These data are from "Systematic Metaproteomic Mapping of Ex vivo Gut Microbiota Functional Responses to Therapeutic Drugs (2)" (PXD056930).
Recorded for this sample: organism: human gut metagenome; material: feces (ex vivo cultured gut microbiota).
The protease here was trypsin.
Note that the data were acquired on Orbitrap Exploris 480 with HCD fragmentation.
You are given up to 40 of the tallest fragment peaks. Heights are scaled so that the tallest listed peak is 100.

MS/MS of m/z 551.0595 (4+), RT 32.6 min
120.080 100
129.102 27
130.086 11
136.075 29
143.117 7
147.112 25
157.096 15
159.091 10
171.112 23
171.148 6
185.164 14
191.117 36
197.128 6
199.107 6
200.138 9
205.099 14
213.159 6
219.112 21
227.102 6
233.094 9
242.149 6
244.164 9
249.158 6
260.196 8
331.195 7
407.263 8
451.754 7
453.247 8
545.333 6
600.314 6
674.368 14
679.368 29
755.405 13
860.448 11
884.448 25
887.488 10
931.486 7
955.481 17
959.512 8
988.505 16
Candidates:
1. FQQTILLPENVEKDKISAK: 0.60
2. anything else: 0.40
Measured neutral mass: 2200.209 Da
Marked peaks: 120.080 F immonium, 129.102 y1-H2O, 130.086 y1-NH3, 147.112 y1, 200.138 y2-H2O, 331.195 y6++, 453.247 y12+++, 600.314 b5-H2O, 679.368 y12++